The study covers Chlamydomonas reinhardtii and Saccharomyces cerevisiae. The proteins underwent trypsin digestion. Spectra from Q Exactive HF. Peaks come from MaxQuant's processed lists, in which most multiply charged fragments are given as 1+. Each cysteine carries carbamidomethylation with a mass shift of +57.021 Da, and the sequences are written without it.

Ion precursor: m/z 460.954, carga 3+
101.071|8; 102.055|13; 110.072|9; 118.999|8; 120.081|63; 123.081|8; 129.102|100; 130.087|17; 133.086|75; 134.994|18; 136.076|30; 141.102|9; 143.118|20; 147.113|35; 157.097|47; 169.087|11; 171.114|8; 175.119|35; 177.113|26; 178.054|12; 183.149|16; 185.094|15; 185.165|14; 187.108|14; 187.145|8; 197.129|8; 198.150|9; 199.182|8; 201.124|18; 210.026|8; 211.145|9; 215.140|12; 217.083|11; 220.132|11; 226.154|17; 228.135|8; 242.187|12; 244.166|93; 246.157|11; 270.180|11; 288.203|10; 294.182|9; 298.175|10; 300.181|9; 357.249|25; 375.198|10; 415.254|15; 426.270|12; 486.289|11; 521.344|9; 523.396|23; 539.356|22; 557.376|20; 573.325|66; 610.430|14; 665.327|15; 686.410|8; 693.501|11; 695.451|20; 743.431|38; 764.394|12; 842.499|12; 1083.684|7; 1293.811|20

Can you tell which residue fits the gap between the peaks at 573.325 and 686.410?
Observed 113.085, residue mass 113.084, matched to leucine or isoleucine (L/I).

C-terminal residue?
Lysine, written K.

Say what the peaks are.
- y1 +K, 147.11
- y2 +P, 244.17
- y3 +L, 357.25
- y4 +E, 486.29
- y5 +S, 573.33
- y6 +L, 686.41
- y7 +G, 743.43
- y8 +V, 842.50
- y10 +KI, 1083.68
- y12 +PI, 1293.81
- b2 +SP, 185.09
- b3 +I, 298.18
- b4 +K, 426.27
- b5 +I, 539.36
- b5^2+, 270.18
- b7 +VG, 695.45
- y1-18, 129.10
- y1-17, 130.09
- y2-18, 226.15
- b5-18, 521.34
- a2, 157.10
- Imm-E, 102.06

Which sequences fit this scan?
SPIKIVGLSELPK
Posterior probability: 99%
Other possibilities: none close

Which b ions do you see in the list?
b2, b3, b4, b5 and b7.

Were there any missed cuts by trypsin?
The enzyme failed to cut after K4, giving a count of 1.

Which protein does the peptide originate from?
Alcohol dehydrogenase 3, mitochondrial (ADH3, P07246, Saccharomyces cerevisiae), residues 343 to 355.

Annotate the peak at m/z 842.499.
Ion y8 is the peak at m/z 842.499: the last 8 residues (VGLSELPK), charge 1+.